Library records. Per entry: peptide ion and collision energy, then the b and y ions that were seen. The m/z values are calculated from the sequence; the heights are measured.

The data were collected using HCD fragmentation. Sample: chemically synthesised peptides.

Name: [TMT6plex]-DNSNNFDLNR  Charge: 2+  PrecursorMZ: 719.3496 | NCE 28
175.119: 160 "y1"
289.162: 20 "y2"
345.197: 1000 "b1"
402.246: 570 "y3"
459.240: 50 "b2"
517.273: 20 "y4"
546.272: 20 "b3"
660.315: 40 "b4"
664.341: 20 "y5"
774.358: 70 "b5"
778.384: 30 "y6"
921.426: 40 "b6"
979.459: 30 "y8"
1036.453: 420 "b7"
1093.502: 550 "y9"
1149.537: 40 "b8"
1263.580: 80 "b9"

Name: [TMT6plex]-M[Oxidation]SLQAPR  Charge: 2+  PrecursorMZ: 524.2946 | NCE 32
175.119: 814 "y1"
272.172: 488 "y2"
343.209: 163 "y3"
377.206: 256 "b1"
471.267: 395 "y4"
577.322: 256 "b3"
584.352: 651 "y5"
671.383: 791 "y6"
705.380: 535 "b4"
776.417: 1000 "b5"

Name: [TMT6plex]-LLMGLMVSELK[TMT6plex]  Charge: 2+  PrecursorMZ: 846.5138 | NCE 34
343.254: 1000 "b1"
376.276: 590 "y1"
456.338: 900 "b2"
489.360: 460 "y2"
587.379: 520 "b3"
618.402: 170 "y3"
644.400: 370 "b4"
705.434: 560 "y4"
757.484: 470 "b5"
804.503: 320 "y5"
888.525: 380 "b6"
935.543: 310 "y6"
987.593: 230 "b7"
1048.627: 90 "y7"
1074.625: 70 "b8"
1105.649: 310 "y8"
1203.668: 100 "b9"
1236.689: 220 "y9"
1316.752: 50 "b10"
1349.773: 150 "y10"

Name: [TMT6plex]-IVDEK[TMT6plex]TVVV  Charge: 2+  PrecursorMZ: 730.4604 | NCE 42
217.155: 40 "y2"
343.254: 1000 "b1"
442.323: 380 "b2"
522.329: 250 "b5^2+"
557.350: 850 "b3"
572.853: 450 "b6^2+"
622.387: 270 "b7^2+"
671.921: 100 "b8^2+"
686.392: 230 "b4"
774.529: 70 "y5"
903.571: 110 "y6"
1018.598: 60 "y7"
1117.667: 70 "y8"

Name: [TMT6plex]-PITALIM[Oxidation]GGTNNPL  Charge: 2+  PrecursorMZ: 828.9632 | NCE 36
229.155: 1000 "y2"
343.198: 60 "y3"
440.307: 170 "b2"
541.355: 190 "b3"
612.392: 480 "b4"
725.476: 820 "b5"
838.560: 650 "b6"
985.595: 160 "b7"
1042.617: 50 "b8"
1099.638: 40 "b9"
1314.729: 30 "b11"
1428.772: 50 "b12"

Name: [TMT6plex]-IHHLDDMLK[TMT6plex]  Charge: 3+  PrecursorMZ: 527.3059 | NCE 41
240.660: 20 "b2^2+"
309.190: 180 "b3^2+"
343.254: 440 "b1"
365.732: 30 "b4^2+"
376.276: 330 "y1"
423.245: 110 "b5^2+"
480.313: 1000 "b2"
480.759: 200 "b6^2+"
489.360: 210 "y2"
617.372: 100 "b3"
620.400: 160 "y3"
735.427: 100 "y4"
845.483: 10 "b5"
850.454: 160 "y5"
960.510: 20 "b6"
963.538: 60 "y6"

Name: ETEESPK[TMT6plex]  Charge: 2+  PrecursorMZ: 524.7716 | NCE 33
231.098: 70 "b2"
360.140: 40 "b3"
376.276: 180 "y1"
473.328: 1000 "y2"
560.361: 330 "y3"
689.403: 130 "y4"
818.446: 80 "y5"